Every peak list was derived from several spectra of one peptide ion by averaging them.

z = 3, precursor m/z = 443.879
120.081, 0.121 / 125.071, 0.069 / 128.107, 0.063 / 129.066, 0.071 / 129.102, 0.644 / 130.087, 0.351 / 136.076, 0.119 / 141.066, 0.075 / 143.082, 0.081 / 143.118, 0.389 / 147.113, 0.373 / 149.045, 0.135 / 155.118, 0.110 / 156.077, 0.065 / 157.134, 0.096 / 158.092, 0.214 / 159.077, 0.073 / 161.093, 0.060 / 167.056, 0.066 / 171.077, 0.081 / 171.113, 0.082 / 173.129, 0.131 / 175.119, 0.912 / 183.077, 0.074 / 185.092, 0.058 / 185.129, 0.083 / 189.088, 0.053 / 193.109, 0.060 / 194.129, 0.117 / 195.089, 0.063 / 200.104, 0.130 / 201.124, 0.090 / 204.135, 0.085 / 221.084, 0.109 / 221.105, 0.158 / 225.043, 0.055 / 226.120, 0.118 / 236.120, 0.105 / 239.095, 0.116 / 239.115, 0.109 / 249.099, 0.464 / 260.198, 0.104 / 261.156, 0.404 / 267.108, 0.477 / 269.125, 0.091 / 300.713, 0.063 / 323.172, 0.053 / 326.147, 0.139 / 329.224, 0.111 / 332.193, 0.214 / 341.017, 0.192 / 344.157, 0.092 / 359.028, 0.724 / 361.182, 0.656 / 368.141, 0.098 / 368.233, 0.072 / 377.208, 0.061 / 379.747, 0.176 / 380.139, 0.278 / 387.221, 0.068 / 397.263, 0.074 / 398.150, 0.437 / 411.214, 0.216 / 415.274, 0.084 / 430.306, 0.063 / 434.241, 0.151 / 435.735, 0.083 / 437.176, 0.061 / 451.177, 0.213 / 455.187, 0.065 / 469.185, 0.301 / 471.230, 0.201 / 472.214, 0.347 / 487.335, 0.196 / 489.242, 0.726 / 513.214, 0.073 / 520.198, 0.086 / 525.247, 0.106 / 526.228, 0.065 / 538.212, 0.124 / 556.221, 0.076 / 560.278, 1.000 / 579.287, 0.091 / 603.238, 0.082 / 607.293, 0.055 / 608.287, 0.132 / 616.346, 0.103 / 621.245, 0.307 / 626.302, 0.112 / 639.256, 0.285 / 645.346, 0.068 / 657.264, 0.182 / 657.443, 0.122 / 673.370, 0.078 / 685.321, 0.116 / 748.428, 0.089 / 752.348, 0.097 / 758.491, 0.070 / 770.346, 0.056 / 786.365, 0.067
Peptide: EHMASTLAQGER
Confidence: firm, 99%
PTMs: none; Calculated mass: 1328.6143 Da; Stretches of unproven order: E1-H2, G10-E11
Identified fragments: y1 (175.12) | y3 (361.18) | y4 (489.24) | y5 (560.28) | y6 (673.37) | b2 (267.11) | b3 (398.15) | b4 (469.19) | b5 (556.22) | b6 (657.26) | b7 (770.35) | y1-NH3 (158.09) | y3-NH3 (344.16) | y4-H2O (471.23) | y4-NH3 (472.21) | y4-H2O 2+ (236.12) | b2-H2O (249.10) | b3-H2O (380.14) | b4-H2O (451.18) | b5-H2O (538.21) | b6-H2O (639.26) | b7-H2O (752.35) | a2 (239.12) | internal-AS-H2O (141.07) | internal-LA-CO (157.13) | internal-AS (159.08) | internal-ST-CO (161.09) | internal-ST-H2O (171.08) | internal-LA (185.13) | internal-ST (189.09) | internal-AQ (200.10)

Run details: Sample species: Escherichia coli. MS2 fragmentation method: HCD.